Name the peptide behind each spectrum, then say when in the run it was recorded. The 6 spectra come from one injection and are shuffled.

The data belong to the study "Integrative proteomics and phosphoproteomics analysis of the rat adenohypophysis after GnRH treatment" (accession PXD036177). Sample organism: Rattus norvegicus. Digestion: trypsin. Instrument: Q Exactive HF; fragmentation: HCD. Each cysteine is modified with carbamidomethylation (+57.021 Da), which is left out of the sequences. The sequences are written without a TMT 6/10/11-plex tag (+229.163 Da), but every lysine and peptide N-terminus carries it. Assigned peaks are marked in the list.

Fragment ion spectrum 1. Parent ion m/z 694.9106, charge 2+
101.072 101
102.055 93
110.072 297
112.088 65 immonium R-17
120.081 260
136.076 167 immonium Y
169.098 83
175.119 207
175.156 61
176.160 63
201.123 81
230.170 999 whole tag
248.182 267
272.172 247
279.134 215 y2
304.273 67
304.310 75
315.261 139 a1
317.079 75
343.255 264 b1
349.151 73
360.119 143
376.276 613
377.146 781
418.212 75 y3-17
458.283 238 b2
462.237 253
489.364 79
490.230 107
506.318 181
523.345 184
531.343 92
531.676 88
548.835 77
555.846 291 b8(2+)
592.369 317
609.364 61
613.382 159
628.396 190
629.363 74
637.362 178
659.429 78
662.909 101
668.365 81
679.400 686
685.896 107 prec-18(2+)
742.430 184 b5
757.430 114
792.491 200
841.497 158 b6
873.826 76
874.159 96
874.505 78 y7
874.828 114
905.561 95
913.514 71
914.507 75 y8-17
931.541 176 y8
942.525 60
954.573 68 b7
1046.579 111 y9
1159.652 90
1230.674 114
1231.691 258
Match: IDGNLVIRPY
ID confidence: 0.99
Other candidates: none
Elution time: 45.0 minutes

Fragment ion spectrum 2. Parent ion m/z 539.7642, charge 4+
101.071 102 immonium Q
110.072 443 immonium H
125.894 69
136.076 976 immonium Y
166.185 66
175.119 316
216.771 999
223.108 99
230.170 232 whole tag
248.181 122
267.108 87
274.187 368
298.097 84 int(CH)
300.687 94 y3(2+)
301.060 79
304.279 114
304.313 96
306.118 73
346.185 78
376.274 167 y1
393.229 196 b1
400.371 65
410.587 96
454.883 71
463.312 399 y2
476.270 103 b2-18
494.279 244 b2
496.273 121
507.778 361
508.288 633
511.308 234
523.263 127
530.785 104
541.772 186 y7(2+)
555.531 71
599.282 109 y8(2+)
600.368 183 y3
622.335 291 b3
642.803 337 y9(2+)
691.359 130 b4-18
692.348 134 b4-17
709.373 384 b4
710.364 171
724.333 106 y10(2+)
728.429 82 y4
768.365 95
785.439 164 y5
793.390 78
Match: YTQSYSN(deam)CHGQHSK
ID confidence: 0.98
Other candidates: none
Elution time: 11.9 minutes

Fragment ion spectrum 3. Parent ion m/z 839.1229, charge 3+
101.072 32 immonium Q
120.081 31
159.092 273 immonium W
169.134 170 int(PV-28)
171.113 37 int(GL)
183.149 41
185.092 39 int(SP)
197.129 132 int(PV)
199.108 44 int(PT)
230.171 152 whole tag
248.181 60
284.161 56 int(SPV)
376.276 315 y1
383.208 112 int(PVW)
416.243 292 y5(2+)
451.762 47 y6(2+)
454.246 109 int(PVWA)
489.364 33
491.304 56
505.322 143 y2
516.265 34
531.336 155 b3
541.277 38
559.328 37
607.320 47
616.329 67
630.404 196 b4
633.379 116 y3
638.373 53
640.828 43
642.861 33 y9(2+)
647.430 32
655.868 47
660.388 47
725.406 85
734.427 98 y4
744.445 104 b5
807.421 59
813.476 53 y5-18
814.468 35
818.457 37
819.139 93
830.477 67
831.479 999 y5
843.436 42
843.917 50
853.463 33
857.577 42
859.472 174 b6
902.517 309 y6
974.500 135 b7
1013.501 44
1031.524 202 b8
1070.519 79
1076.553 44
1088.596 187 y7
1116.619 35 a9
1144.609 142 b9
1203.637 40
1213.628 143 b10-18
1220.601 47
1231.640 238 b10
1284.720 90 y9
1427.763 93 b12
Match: TTVVNDN(deam)GLSPVWAPTQEK
ID confidence: 0.99
Other candidates: none
Elution time: 45.8 minutes

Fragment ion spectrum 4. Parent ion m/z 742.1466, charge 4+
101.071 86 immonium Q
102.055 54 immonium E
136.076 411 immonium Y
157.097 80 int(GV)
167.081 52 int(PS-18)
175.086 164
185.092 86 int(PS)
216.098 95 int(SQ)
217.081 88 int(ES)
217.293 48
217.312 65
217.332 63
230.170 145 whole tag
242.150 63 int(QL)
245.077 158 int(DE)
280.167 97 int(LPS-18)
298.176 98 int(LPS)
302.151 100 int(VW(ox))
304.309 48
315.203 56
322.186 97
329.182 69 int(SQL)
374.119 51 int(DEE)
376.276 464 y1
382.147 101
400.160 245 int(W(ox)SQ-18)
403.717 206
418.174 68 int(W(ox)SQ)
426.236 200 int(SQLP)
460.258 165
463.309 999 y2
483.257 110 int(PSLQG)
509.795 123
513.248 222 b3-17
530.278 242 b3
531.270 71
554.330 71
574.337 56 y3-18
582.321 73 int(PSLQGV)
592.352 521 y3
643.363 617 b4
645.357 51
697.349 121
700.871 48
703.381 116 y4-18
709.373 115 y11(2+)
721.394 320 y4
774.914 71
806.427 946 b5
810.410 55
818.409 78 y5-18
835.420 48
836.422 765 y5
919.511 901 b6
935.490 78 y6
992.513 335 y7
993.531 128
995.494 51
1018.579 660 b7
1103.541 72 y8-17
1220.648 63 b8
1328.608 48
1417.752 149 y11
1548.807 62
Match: GNEIYLVW(ox)SQLPSLQGVDEESK
ID confidence: 0.90
Other candidates: none
Elution time: 48.9 minutes

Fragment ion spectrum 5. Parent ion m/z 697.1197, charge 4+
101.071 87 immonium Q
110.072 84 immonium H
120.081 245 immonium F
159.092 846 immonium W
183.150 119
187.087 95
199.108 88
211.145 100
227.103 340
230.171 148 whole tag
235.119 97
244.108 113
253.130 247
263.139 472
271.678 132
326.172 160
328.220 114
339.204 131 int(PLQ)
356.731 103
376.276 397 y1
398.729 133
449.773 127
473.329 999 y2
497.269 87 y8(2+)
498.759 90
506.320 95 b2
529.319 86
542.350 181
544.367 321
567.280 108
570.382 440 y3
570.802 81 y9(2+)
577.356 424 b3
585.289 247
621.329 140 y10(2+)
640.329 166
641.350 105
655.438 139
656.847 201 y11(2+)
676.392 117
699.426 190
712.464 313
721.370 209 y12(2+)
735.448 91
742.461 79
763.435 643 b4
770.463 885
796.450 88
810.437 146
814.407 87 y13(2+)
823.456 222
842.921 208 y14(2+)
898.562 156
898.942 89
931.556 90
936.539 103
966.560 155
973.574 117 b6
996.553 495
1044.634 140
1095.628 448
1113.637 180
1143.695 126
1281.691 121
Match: YIAWPLQGWQ(deam)ATFGGGDHPPK
ID confidence: 0.98
Other candidates: none
Elution time: 51.7 minutes

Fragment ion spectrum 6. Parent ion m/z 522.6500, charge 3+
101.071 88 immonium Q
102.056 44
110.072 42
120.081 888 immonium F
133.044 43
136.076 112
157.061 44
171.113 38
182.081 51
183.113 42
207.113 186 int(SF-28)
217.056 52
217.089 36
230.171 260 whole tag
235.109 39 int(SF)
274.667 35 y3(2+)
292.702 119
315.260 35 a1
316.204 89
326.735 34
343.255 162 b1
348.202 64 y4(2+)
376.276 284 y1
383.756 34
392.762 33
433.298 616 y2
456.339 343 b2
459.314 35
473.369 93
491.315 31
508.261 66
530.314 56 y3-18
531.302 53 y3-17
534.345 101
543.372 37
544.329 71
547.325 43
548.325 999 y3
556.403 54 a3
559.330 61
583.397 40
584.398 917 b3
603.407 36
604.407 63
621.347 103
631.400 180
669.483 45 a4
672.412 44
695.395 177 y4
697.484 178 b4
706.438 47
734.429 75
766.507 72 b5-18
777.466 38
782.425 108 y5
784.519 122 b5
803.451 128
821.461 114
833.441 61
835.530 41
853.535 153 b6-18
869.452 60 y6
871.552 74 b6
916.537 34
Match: LLQISSFN(deam)GK
ID confidence: 0.99
Other candidates: none
Elution time: 47.3 minutes